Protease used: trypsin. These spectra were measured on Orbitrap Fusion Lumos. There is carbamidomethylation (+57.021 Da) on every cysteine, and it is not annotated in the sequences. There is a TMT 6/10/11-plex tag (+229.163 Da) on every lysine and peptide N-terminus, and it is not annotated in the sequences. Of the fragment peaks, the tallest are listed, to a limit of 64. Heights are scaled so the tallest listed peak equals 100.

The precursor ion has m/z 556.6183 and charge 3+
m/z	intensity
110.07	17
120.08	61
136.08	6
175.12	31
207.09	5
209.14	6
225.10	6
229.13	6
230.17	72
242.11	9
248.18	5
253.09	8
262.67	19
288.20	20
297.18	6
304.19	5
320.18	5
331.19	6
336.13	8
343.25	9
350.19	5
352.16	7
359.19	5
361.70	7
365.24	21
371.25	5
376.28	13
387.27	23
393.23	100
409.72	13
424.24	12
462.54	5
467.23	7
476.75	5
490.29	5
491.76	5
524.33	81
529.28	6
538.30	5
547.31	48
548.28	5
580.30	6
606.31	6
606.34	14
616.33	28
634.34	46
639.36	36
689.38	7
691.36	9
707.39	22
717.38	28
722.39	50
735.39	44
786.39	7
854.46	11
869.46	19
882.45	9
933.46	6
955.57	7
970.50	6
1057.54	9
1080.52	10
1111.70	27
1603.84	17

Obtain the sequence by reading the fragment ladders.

Precursor (3+) at m/z 556.6183: neutral mass 1666.833 Da.

Starting from water plus a proton (19.018), the y series reads from the C-terminus:
y1 175.12: +156.10 = R
y2 288.20: +113.08 = L/I
y3 387.27: +99.07 = V
y4 524.33: +137.06 = H
y5 639.36: +115.03 = D
y6 786.39: +147.03 = M(+15.99)
y7 933.46: +147.07 = F
Delta mass, final y ion to intact peptide (MH+): 734.38 = residues not identified by this step

The b ladder begins at 1.007 (a proton) and is read from the N-terminus:
b1 393.23: +392.22 = Y with the terminal +229.16
b2 490.29: +97.06 = P
b3 547.31: +57.02 = G
b4 634.34: +87.03 = S
b5 735.39: +101.05 = T
b6 882.45: +147.06 = F

The match is YPGSTFM(+15.99)DHVLR (calculated mass 1666.834 Da). The masses do not tell L from I, so that choice is not read from the ladders.

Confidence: firm
Fragment annotation: 110.07 H immonium, 120.08 F immonium, 136.08 Y immonium, 175.12 y(1), 225.10 int(DH-28), 230.17 cleaved tag, 242.11 int(PGS), 253.09 int(DH), 262.67 y(4)(2+), 288.20 y(2), 320.18 y(5)(2+), 352.16 int(DHV), 365.24 a(1), 387.27 y(3), 393.23 b(1), 467.23 y(7)(2+), 490.29 b(2), 524.33 y(4), 547.31 b(3), 606.34 a(4), 616.33 b(4)-18, 634.34 b(4), 639.36 y(5), 707.39 a(5), 717.38 b(5)-18, 722.39 y(6)-64, 735.39 b(5), 786.39 y(6), 854.46 a(6), 869.46 y(7)-64, 882.45 b(6), 933.46 y(7), 1057.54 y(9)-64, 1080.52 b(8)-64